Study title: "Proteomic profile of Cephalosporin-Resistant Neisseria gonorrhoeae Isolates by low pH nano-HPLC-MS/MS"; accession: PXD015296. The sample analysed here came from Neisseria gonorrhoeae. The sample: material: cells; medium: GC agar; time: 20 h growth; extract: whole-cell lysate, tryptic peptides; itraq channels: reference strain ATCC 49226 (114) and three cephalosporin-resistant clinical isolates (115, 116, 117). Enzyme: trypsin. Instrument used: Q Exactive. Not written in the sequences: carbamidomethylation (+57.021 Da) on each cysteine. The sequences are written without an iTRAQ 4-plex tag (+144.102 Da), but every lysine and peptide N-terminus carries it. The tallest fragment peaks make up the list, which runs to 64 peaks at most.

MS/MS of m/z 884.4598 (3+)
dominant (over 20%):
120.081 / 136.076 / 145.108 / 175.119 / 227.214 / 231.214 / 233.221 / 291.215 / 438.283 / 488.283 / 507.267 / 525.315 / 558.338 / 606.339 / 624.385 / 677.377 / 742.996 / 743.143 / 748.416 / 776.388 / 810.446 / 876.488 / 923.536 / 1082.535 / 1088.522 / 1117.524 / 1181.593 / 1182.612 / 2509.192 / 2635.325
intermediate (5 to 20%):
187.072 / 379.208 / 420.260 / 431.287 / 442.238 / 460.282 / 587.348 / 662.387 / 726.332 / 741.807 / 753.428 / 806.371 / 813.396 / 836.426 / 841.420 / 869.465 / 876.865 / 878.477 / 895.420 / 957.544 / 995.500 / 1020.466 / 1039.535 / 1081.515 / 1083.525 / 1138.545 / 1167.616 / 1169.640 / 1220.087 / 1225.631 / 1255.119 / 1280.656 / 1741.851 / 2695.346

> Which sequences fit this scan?
YAQVAAQYQADEFVIGEVSFK, almost certain

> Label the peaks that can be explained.
120.08 → Imm-F
136.08 → Imm-Y
145.11 → whole tag
187.07 → AD internal
291.22 → y1
379.21 → b2
438.28 → y2
507.27 → b3
525.32 → y3
606.34 → b4
624.39 → y4
677.38 → b5
748.42 → b6
753.43 → y5
810.45 → y6
923.54 → y7
1039.54 → b8

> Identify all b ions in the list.
b2, b3, b4, b5, b6 and b8.

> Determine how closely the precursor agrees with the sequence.
Calculated m/z: 884.4580; error: +2.0 ppm.